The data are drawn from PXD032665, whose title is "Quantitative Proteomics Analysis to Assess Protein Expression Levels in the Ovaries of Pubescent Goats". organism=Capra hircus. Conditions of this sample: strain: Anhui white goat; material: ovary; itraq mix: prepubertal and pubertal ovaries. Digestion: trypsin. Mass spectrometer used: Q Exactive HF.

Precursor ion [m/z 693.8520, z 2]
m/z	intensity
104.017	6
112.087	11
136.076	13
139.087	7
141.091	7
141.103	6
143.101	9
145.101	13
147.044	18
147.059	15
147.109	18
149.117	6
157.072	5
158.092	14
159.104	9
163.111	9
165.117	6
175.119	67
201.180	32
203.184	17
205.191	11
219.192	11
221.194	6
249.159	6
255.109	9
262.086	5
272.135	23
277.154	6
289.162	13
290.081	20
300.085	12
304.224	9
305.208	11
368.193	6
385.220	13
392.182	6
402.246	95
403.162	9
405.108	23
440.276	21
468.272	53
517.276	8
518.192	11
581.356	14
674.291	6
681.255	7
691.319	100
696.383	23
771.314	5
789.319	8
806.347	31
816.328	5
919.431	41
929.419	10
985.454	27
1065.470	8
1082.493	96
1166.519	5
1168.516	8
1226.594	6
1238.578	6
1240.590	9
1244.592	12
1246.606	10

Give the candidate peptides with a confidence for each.
- (itraq8)-YIDC(pam)DLNR (confidence 90%)

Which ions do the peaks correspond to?
- y5, 691.319
- y3, 402.246
- y1, 175.119
- b1, 468.272
- y7, 919.431
- y6, 806.347
- b5, 985.454
- y2-NH3, 272.135
- int DC(pam)D, 405.108
- b3, 696.383
- a1, 440.276
- int DC(pam), 290.081
- y1-NH3, 158.092
- b2, 581.356
- imm. Y, 136.076
- y2, 289.162
- y3-NH3, 385.220
- imm. R-NH3, 112.087
- int IDC(pam)D, 518.192
- int IDC(pam), 403.162
- y6-NH3, 789.319
- y4, 517.276
- y5-NH3, 674.291
- int DC(pam)-CO, 262.086

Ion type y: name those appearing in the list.
y1, y2, y3, y4, y5, y6 and y7.

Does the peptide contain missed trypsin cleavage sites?
None present.

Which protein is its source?
Aspartoacylase (ASPA, A0A452G2W5), residues 64 to 71.